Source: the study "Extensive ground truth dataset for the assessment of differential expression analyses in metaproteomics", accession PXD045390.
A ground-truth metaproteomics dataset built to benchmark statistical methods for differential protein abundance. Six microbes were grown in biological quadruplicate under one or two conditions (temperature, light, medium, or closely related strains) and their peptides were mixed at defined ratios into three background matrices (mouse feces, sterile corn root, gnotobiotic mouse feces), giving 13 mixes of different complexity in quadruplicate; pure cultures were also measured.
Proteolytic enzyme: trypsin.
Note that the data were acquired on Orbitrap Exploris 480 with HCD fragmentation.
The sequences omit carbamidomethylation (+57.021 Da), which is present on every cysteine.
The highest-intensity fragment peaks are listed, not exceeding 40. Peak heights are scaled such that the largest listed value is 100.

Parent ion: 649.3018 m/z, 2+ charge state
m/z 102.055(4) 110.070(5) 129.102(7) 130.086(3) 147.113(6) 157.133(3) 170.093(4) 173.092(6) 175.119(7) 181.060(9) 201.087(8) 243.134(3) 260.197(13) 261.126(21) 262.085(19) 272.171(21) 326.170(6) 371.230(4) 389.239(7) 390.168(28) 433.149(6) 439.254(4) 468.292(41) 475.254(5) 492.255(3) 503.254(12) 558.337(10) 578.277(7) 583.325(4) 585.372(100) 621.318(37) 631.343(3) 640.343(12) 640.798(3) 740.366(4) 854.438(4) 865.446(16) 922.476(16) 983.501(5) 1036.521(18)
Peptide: NM(ox)NGPQGDPVPR [0.99]
Formula: C52H84N18O19S
Monoisotopic mass: 1296.5881 Da
Error: +0.7 ppm
Matched intensity: 33%
Backbone bonds with an ion: 8 of 11
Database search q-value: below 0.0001
From protein: Peptidase (RL2052, Q1MHL9)
Neutral mass: 1296.589 Da
Residues whose order the peaks leave open: N1-M2, P5-Q6, P9-V10
What each peak is:
175.119: y1
262.085: b2
272.171: y2
433.149: b4
468.292: y4
583.325: y5
640.343: y6
640.798: parent-NH3^2
865.446: y8
922.476: y9
1036.521: y10